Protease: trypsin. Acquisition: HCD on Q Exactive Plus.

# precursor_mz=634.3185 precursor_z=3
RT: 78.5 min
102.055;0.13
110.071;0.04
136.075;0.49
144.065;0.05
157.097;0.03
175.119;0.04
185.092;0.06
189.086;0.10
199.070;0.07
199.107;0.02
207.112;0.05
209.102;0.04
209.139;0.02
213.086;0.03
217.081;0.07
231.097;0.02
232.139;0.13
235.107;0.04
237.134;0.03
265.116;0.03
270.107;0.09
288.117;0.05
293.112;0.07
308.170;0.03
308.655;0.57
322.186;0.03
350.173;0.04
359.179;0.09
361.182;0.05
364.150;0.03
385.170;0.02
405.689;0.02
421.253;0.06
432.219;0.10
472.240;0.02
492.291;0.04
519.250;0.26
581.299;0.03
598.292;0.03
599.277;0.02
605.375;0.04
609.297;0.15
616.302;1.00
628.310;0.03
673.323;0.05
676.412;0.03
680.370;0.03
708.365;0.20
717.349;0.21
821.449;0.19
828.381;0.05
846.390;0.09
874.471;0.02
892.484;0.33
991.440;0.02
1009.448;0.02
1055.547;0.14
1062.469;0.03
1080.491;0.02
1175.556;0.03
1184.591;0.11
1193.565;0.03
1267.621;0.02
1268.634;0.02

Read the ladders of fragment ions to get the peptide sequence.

The precursor ion at m/z 634.3185 carries charge 3+, so its neutral mass is 1899.934 Da.

y ions in order from the C-terminus, measured from water plus a proton (19.018):
y1 175.119: +156.101 = R
y2 232.139: +57.020 = G
y3 361.182: +129.043 = E
y4 432.219: +71.037 = A
y5 519.250: +87.031 = S
y6 616.302: +97.052 = P
y7 717.349: +101.047 = T
y8 846.390: +129.041 = E
y9 1009.448: +163.058 = Y
y10 1080.491: +71.043 = A
y11 1193.565: +113.074 = L/I
Going from the last y ion to the whole peptide (MH+): 707.38 = a gap of unknown composition

The b ladder begins at 1.007 (a proton) and is read from the N-terminus:
b2 217.081: +216.074 = a gap consistent with D + T, or E + S
b3 288.117: +71.036 = A
b5 472.240: +184.123 = a gap consistent with A + L/I
b6 609.297: +137.057 = H
b7 708.365: +99.068 = V
b8 821.449: +113.084 = L/I
b9 892.484: +71.035 = A
b10 1055.547: +163.063 = Y
b11 1184.591: +129.044 = E

Partial sequence: {216.074}A{184.123}HVLAYETPSAEGR. L stands for leucine or isoleucine, which have the same mass.

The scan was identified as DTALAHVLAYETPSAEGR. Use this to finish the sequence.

216.074 = DT (calculated 216.075)
184.123 = LA (calculated 184.121)
Total: 1899.933 Da calculated, 1899.934 Da from the precursor.

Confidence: 0.99
Interpreted peaks:
- y6, 616.30
- y6 2+, 308.66
- immonium Y, 136.08
- b9, 892.48
- y5, 519.25
- y7, 717.35
- b7, 708.37
- b8, 821.45
- b6, 609.30
- b10, 1055.55
- y2, 232.14
- immonium E, 102.06
- b11, 1184.59
- a2, 189.09
- y4, 432.22
- y7 2+, 359.18
- y8, 846.39
- b3-H2O, 270.11
- int(YE), 293.11
- b2, 217.08
- b2-H2O, 199.07
- int(PS), 185.09
- int(LAHV), 421.25
- int(AY-CO), 207.11
- y8-H2O, 828.38
- b3, 288.12
- y3, 361.18
- immonium H, 110.07
- int(AY), 235.11
- y1, 175.12
- y7-H2O 2+, 350.17
- int(AH), 209.10
- int(PS-CO), 157.10
- int(AHV), 308.17
- int(HV), 237.13
- precursor-H2O 3+, 628.31
- int(YE-CO), 265.12
- a7, 680.37
- a6, 581.30
- int(AYE), 364.15
- int(ET-H2O), 213.09
- y11-H2O, 1175.56
- y6-H2O, 598.29
- y11, 1193.57
- int(LAH), 322.19
- b9-H2O, 874.47
- y9-H2O, 991.44
- y6-NH3, 599.28
- y10, 1080.49
- b12-H2O M+1, 1268.63
- b5, 472.24
- y9, 1009.45
- int(PSAE), 385.17
- int(TP), 199.11
- int(HV-CO), 209.14
- b12-H2O, 1267.62
- int(ET), 231.10